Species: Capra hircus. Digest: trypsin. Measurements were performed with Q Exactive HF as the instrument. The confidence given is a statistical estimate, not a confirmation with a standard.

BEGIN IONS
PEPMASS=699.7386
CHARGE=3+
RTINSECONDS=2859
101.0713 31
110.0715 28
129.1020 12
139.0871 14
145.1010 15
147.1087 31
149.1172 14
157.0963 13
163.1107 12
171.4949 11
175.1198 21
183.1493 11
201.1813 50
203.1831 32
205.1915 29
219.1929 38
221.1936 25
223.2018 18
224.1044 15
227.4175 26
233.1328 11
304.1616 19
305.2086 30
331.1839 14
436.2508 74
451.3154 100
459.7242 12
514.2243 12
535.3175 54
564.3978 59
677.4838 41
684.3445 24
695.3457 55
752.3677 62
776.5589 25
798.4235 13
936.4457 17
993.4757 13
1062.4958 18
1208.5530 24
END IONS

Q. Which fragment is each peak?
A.
101.0713 immonium Q
305.2086 cleaved tag
436.2508 b1
451.3154 y1
535.3175 b2
564.3978 y2
677.4838 y3
695.3457 b3
752.3677 b4
776.5589 y4
936.4457 b6
993.4757 b7
1062.4958 b8-H2O
1208.5530 b9

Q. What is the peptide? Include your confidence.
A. (itraq8)-MVC(cam)GPSGSQLVLLK(itraq8)
Conf.: 0.99

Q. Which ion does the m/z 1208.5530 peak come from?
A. The ion b9 gives the peak at m/z 1208.5530; it corresponds to the first 9 residues (MVCGPSGSQ), charge 1+.

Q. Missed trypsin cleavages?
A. None were missed.

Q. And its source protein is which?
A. Hepatocyte growth factor-like protein (A0A8C2SJT2), residues 574 to 587 (shared; other genes: 1).